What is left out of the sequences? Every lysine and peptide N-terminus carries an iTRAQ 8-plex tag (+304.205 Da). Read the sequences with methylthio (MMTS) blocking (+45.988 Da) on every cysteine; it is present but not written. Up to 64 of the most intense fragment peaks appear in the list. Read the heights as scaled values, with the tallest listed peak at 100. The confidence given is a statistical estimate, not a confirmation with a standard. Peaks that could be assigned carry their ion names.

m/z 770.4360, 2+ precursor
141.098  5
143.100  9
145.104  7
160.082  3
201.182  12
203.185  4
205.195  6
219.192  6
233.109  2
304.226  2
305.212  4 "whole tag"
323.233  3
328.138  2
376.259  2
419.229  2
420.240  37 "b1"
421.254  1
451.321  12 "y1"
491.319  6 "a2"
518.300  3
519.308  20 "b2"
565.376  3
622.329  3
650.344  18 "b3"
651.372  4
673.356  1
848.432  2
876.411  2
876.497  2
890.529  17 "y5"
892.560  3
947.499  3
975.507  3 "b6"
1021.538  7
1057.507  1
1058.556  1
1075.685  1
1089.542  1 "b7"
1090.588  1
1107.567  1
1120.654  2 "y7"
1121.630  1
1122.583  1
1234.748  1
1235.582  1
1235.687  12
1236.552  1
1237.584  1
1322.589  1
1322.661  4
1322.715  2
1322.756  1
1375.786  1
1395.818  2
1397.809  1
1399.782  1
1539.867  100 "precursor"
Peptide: DVMPEVNK
Chance of being right: 90%
Modifications: only the fixed ones
Formula: C53[13C]14H114N16[15N]2O20S
Calculated monoisotopic mass: 1538.8588 Da
Precursor error: -0.9 ppm
Intensity explained: 60%
Protein: Glucose-6-phosphate isomerase (GPI, P06744)
Residues: 117-124
Stretches of unproven order: P4-V6

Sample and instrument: Sampled organism(s): Homo sapiens. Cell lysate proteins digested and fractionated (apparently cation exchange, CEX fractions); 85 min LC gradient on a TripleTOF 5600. The protein sample was treated with trypsin for digestion. Run on TripleTOF 5600.